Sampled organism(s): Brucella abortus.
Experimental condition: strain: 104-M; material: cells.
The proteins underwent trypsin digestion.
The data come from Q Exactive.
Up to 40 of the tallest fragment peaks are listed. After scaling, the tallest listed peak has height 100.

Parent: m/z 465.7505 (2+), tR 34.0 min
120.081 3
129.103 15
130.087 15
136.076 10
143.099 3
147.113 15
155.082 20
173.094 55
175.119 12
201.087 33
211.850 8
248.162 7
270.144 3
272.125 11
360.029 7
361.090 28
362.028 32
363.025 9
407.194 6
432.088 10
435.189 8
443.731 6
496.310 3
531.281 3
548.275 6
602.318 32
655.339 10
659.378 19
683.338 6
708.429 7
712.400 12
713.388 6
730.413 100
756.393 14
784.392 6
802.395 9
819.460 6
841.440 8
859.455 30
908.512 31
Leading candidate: unidentified